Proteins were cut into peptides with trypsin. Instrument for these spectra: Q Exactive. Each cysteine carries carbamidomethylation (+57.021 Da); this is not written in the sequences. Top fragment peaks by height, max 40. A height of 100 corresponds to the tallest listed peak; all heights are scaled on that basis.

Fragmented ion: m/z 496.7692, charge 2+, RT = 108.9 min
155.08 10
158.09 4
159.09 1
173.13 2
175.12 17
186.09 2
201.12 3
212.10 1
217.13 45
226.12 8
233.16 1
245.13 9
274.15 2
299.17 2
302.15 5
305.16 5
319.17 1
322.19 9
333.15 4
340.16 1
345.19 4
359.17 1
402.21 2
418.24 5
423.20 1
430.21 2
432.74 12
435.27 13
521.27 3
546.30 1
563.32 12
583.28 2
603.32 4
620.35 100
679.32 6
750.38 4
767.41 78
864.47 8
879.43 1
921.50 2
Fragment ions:
mz,ion
175.12,y1
322.19,y2
435.27,y3
563.32,y4
620.35,y5
767.41,y6
864.47,y7
432.74,y7++
226.12,b3
430.21,b5
158.09,y1-NH3
305.16,y2-NH3
418.24,y3-NH3
546.30,y4-NH3
603.32,y5-NH3
750.38,y6-NH3
402.21,a5
155.08,int GP
186.09,int GQ
217.13,int PF-CO
245.13,int PF
299.17,int GQI
302.15,int GPF
333.15,int FGQ
359.17,int GPFG
First choice: AGPFGQIFR (prob. 99%)
PTMs: none; Matched intensity: 92%; Bonds covered: 7 of 8; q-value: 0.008; Precursor neutral mass: 991.524 Da; Order not fixed by the main ion series: A1-G2